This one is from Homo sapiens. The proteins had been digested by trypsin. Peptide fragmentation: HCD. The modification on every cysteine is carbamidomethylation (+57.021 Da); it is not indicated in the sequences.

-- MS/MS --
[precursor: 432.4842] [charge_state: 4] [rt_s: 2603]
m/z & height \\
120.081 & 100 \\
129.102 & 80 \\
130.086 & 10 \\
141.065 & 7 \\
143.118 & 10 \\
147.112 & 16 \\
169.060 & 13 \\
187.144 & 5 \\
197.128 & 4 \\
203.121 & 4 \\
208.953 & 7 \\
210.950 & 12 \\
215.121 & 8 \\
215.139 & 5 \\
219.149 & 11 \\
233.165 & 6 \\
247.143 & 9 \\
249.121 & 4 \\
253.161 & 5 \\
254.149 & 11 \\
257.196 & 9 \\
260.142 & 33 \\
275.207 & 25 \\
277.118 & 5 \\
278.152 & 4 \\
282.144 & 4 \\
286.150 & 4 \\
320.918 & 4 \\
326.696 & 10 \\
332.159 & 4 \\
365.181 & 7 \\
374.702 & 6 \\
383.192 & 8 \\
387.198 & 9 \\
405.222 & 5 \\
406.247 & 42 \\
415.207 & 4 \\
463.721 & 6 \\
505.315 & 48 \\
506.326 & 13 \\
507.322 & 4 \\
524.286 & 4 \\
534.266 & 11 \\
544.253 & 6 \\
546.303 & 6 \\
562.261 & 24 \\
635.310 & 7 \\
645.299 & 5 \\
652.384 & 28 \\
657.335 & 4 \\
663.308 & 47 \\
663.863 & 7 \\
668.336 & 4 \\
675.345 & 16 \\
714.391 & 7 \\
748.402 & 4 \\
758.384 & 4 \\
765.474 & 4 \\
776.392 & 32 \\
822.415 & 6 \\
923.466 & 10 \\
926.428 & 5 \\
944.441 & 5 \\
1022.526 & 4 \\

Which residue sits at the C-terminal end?
Lysine, symbol K.

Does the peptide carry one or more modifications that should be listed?
Negative.

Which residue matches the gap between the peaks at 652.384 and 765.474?
The observed gap, 113.090, agrees with the residue mass of leucine or isoleucine (L/I), 113.084.

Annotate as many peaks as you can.
y1 (147.112), y2 (275.207), y3 (406.247), y4 (505.315), y4++ (253.161), y5 (652.384), y5++ (326.696), y6 (765.474), y10++ (663.863), y11++ (714.391), y1-H2O (129.102), y1-NH3 (130.086), y2-H2O (257.196), b2-H2O (169.060), b3-H2O (282.144), b4-H2O (383.192), b6-H2O (668.336), b8-H2O (944.441), internal-LT-CO (187.144), internal-LT-H2O (197.128), internal-LT (215.139), internal-FV-CO (219.149), internal-FV (247.143), internal-FE-CO (249.121), internal-MK (260.142), internal-FE (277.118), internal-ER (286.150), internal-TER (387.198), internal-TERF (534.266), internal-RFEL (546.303), internal-ERFE (562.261), immonium F (120.081)

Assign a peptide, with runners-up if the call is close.
EGLTERFELFVMKK
Probability correct: 99%

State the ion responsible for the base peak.
Ion: immonium F. m/z: 120.081. Corresponds to the immonium ion of phenylalanine.

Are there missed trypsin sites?
2, on the C-terminal side of R6 and K13.